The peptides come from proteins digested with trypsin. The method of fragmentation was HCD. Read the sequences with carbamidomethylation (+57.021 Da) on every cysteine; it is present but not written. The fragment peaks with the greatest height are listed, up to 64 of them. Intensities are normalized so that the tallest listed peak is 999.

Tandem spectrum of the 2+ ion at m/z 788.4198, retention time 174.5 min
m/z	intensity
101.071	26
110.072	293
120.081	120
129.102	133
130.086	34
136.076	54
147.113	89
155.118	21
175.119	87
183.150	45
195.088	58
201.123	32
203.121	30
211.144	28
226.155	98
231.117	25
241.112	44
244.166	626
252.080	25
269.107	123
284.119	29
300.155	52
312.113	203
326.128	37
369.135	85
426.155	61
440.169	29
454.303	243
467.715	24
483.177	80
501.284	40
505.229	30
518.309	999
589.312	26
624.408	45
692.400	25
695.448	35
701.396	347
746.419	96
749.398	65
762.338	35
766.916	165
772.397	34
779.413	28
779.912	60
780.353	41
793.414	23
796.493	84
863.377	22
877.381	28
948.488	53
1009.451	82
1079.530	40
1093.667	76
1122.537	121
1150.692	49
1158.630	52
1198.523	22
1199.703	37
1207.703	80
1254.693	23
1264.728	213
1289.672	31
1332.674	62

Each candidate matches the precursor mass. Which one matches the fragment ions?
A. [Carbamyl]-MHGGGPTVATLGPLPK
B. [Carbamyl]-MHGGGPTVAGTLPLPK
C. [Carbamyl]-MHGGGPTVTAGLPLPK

Best fit: C

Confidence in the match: 99%
Fragment matches:
m/z 147.113: y1
m/z 244.166: y2
m/z 454.303: y4
m/z 624.408: y6
m/z 695.448: y7
m/z 796.493: y8
m/z 1093.667: y11
m/z 1150.692: y12
m/z 1207.703: y13
m/z 1264.728: y14
m/z 701.396: y15++
m/z 312.113: b2
m/z 369.135: b3
m/z 426.155: b4
m/z 483.177: b5
m/z 780.353: b8
m/z 1009.451: b11
m/z 505.229: b11++
m/z 1122.537: b12
m/z 1332.674: b14
m/z 129.102: y1-H2O
m/z 130.086: y1-NH3
m/z 226.155: y2-H2O
m/z 762.338: b8-H2O
m/z 863.377: b9-H2O
m/z 467.715: b10-H2O++
m/z 284.119: a2
m/z 779.413: prec-H2O++
m/z 779.912: prec-NH3++
m/z 183.150: int LP-CO
m/z 195.088: int HG
m/z 201.123: int TV
m/z 211.144: int LP
m/z 110.072: immonium H